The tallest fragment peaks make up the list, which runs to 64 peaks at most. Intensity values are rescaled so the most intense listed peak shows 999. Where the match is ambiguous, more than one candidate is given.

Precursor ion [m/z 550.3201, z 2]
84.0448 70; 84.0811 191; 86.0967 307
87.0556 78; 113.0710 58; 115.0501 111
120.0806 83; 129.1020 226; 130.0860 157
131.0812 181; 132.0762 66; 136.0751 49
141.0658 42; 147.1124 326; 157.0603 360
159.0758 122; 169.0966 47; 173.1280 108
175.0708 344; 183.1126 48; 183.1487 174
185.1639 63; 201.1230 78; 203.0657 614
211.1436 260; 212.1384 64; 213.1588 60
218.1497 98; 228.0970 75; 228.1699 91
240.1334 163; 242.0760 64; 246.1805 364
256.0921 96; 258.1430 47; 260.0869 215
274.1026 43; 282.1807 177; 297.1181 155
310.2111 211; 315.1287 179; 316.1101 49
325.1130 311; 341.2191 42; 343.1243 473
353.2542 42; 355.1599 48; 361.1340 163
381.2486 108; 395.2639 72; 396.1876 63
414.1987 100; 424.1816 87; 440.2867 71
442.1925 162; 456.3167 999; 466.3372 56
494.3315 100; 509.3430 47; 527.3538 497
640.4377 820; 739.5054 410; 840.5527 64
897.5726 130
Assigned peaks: 147.1124 is y1 +K; 246.1805 is y2 +V; 456.3167 is y4 +PI; 527.3538 is y5 +A; 640.4377 is y6 +L; 739.5054 is y7 +V; 840.5527 is y8 +T; 897.5726 is y9 +G; 203.0657 is b2 +SD; 260.0869 is b3 +G; 361.1340 is b4 +T; 129.1020 is y1-18; 130.0860 is y1-17; 228.1699 is y2-18; 440.2867 is y9-18^2; 242.0760 is b3-18; 343.1243 is b4-18; 442.1925 is b5-18; 175.0708 is a2; 131.0812 is int. GT-28; 141.0658 is int. GT-18; 159.0758 is int. GT; 169.0966 is int. AP; 173.1280 is int. TV-28; 183.1126 is int. TV-18; 183.1487 is int. PI-28; 185.1639 is int. VL-28; 201.1230 is int. TV; 211.1436 is int. PI; 213.1588 is int. VL; 240.1334 is int. GTV-18; 256.0921 is int. DGT-18; 258.1430 is int. GTV; 274.1026 is int. DGT; 282.1807 is int. LAP; 310.2111 is int. PIV; 381.2486 is int. VLAP; 395.2639 is int. LAPI; 84.0811 is Imm-K-17; 86.0967 is Imm-L/I
Peptide: SDGTVLAPIVK
Estimated probability: 99%
Molecular formula: C49H86N12O16
Explained intensity: 79%
Bonds covered: 8 of 10
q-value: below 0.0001
Stretches of unproven order: S1-D2, P8-I9

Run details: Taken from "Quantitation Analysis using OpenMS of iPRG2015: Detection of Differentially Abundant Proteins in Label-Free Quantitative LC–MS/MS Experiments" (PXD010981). The sample originates from Saccharomyces cerevisiae. Benchmark study testing how statistical analysis affects the detection of differentially abundant proteins in label-free LC-MS/MS. Four samples with a constant yeast tryptic digest background were spiked with six proteins at different known amounts, and each sample was analysed in three acquisitions. This project holds the OpenMS analysis exported to mzTab. Conditions of this sample: strain: S288c (ATCC 204508); material: tryptic digest of whole cells with spiked-in protein digests; spike-in mixture: sample 1. Protease: trypsin. Fragment spectra were generated by HCD and measured on Q Exactive.